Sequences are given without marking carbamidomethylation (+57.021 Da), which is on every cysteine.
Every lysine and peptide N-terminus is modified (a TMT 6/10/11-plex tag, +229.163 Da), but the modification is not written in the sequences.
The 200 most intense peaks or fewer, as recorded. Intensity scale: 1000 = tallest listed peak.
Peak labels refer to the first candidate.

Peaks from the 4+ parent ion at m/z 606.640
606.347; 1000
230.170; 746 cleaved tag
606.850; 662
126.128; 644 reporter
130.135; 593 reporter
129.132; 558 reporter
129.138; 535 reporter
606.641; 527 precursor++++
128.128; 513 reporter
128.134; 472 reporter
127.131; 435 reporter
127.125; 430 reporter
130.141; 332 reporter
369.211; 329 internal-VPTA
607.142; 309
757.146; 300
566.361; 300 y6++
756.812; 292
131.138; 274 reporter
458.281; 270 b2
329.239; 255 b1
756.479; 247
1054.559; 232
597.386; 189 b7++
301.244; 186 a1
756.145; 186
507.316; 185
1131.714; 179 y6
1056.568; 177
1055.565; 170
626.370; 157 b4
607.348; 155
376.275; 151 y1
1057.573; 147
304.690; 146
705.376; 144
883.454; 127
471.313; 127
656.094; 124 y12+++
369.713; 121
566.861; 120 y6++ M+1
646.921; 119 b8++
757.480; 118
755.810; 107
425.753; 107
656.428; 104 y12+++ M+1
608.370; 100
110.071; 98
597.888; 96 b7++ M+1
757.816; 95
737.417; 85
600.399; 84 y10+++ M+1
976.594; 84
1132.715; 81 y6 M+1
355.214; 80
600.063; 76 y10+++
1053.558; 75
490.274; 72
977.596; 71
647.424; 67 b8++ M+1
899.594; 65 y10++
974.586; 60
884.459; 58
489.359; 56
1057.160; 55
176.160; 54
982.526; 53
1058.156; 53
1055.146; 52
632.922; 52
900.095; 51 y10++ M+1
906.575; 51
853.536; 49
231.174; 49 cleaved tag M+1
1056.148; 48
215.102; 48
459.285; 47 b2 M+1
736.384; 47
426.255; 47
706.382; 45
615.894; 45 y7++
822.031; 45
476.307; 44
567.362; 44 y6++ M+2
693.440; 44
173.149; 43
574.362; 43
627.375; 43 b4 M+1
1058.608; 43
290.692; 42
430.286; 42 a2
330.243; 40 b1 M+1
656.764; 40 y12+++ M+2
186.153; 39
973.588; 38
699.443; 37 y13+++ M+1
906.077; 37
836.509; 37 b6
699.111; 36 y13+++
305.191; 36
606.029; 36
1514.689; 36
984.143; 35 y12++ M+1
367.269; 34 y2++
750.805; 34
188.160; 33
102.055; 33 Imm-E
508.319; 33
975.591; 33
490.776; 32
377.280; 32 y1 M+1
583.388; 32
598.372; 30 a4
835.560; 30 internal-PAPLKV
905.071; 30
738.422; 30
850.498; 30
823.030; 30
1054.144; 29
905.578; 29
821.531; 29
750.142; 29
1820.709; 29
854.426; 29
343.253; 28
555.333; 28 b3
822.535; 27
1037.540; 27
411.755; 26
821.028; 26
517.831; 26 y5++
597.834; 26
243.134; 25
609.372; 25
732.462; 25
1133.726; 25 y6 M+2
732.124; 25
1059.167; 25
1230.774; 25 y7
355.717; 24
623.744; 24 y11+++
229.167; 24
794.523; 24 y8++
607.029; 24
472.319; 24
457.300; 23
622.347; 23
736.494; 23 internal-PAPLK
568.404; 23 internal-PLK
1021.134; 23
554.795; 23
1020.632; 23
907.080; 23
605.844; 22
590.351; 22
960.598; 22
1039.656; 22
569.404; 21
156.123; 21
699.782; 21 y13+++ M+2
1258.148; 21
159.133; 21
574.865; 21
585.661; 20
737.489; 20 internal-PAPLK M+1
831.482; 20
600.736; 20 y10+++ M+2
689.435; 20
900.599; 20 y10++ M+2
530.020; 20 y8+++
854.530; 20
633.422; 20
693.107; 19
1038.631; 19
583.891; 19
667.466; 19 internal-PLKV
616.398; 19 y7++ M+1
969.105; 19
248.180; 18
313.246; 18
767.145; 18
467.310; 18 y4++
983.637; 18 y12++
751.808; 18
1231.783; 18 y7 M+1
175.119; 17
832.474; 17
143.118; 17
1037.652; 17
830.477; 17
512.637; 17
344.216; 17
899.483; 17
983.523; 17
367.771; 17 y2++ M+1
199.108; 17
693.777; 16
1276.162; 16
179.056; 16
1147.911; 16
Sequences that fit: {"VEPAPLKVPTAEKK": "99%"}
Modified residues: only the fixed ones | Bonds covered: 11 of 13 | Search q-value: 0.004 | Source protein: Titin (Ttn, A2ASS6) | Species: Mus musculus | Observed mass: 2422.531 Da | Order not fixed by the main ion series: P5-L6, A11-E12

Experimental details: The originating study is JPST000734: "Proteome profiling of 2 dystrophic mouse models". The sample originates from Mus musculus. Conditions of this sample: strain: C57BL/6 background; material: tibialis anterior muscle; health: mixed: healthy and Duchenne muscular dystrophy models; time: 16 weeks of age; multiplexed genotypes: wild type, mdx, mdx52 (3 mice each). Proteins were proteolysed with trypsin. Fragmentation: HCD; instrument: Q Exactive.